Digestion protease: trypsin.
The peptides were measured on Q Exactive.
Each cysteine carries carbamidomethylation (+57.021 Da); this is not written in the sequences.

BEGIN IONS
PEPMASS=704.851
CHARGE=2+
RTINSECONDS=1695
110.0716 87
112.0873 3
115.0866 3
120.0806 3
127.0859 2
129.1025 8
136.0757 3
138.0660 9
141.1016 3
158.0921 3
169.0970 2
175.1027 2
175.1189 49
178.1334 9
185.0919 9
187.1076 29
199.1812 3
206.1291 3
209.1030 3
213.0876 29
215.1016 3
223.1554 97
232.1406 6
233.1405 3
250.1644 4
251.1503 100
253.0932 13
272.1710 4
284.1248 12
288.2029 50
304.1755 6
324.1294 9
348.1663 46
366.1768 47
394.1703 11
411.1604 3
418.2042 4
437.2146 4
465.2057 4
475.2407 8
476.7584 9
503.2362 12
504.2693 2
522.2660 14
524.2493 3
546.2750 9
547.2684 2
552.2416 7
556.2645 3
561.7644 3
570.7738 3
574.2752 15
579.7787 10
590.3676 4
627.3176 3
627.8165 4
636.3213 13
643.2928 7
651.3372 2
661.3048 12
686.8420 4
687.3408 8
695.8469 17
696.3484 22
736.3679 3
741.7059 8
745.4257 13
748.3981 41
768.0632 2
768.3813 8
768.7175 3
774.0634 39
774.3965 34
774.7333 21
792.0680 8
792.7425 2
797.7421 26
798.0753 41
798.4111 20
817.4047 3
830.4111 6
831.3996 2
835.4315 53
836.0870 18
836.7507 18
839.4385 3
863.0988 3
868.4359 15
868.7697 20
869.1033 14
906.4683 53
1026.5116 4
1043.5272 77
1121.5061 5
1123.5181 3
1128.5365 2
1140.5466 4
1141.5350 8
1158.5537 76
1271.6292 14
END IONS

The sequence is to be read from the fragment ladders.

Precursor neutral mass is 1407.687 Da (m/z 704.851, charge state 2+).

From a start of water plus a proton (19.018), the y ions read from the C-terminal end:
y1 175.1189: +156.1011 = R
y2 288.2029: +113.0840 = L/I
y? 748.3981: +460.1952 = a gap that this step does not resolve
y? 835.4315: +87.0334 = S
y? 906.4683: +71.0368 = A
y? 1043.5272: +137.0589 = H
y? 1158.5537: +115.0265 = D
y? 1271.6292: +113.0755 = L/I
Whole peptide (MH+) minus the last y ion: 137.07 = H

The b ions, taken from the N-terminus, build up from a proton (1.007):
b2 251.1503: +250.1430 = tentatively H + L/I, order unknown
b3 366.1768: +115.0265 = D
b4 503.2362: +137.0594 = H
b5 574.2752: +71.0390 = A
b6 661.3048: +87.0296 = S
b? 1121.5061: +460.2013 = a gap that this step does not resolve
Between the last b ion and the whole peptide (MH+ - H2O): 269.18 = tentatively L/I + R, order unknown

Together the steps give HLDHAS<460.2013>LR, with each open stretch written as its mass. Mass does not tell L from I, so L stands for either.

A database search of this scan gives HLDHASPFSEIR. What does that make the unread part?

PFSE accounts for the 460.2013 gap (calc. 460.196).
Peptide mass: 1407.690 Da (calculated).

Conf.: 99%
Peaks accounted for: 110.07: imm. H | 112.09: imm. R-NH3 | 120.08: imm. F | 158.09: y1-NH3 | 175.12: y1 | 185.09: int. SP | 209.10: int. HA | 223.16: a2 | 233.14: b2-H2O | 251.15: b2 | 253.09: int. DH | 288.20: y2 | 324.13: int. DHA | 348.17: b3-H2O | 366.18: b3 | 411.16: int. DHAS | 437.21: int. LDHA | 475.24: a4 | 503.24: b4 | 522.27: y9 2+ | 546.28: a5 | 556.26: b5-H2O | 570.77: y10-H2O 2+ | 574.28: b5 | 579.78: y10 2+ | 627.32: y11-H2O 2+ | 627.82: y11-H2O 2+ isotope | 636.32: y11 2+ | 643.29: b6-H2O | 661.30: b6 | 695.85: p-H2O 2+ | 696.35: p-H2O 2+ isotope | 748.40: y6 | 835.43: y7 | 906.47: y8 | 1043.53: y9 | 1121.51: b10 | 1140.55: y10-H2O | 1141.54: y10-NH3 | 1158.55: y10 | 1271.63: y11